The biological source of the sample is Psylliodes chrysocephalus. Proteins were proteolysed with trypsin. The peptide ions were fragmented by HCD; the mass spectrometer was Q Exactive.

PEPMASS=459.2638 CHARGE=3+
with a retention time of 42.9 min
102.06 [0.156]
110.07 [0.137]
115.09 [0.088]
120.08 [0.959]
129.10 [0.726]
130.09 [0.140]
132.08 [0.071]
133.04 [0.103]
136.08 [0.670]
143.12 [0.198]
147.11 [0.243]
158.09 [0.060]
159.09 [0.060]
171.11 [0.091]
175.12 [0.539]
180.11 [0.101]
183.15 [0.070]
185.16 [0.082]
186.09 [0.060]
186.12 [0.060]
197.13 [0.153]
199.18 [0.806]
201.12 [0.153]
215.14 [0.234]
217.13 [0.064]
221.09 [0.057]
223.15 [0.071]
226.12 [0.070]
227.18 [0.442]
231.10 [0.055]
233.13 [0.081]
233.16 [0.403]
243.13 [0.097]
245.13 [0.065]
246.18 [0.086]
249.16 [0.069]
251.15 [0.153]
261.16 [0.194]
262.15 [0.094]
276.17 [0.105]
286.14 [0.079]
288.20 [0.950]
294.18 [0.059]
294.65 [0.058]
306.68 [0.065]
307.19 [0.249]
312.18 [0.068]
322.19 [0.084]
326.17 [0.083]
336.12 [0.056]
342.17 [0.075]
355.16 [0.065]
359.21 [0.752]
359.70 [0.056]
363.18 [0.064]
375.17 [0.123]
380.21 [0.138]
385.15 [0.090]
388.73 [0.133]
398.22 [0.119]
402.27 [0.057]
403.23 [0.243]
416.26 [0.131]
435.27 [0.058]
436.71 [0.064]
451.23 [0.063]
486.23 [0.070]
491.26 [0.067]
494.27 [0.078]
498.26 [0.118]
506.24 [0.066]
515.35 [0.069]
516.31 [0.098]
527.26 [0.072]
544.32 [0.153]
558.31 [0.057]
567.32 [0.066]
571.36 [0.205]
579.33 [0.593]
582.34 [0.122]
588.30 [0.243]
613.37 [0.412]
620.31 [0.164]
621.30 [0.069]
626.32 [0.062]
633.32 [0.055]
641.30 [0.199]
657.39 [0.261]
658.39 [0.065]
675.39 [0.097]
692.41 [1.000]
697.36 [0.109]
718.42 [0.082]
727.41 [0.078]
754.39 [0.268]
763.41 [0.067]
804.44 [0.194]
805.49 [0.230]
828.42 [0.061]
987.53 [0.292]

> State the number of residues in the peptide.
11 residues long.

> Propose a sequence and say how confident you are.
IFKPYNPLDIR
Match probability: 99%
Alternative assignments: none found

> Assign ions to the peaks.
120.08 → imm F
136.08 → imm Y
158.09 → y1-17
175.12 → y1
186.12 → b3-18(2+)
233.16 → a2
261.16 → b2
288.20 → y2
307.19 → y5(2+)
326.17 → int. PLD
403.23 → y3
494.27 → y8(2+)
516.31 → y4
558.31 → y9(2+)
613.37 → y5
727.41 → y6
763.41 → b6
987.53 → y8
Probable co-eluting peptide: YGDFFIR, 2+, precursor 459.23. Ions: b2 221.09, b3 336.12, y3 435.27, y4 582.34, y6 754.39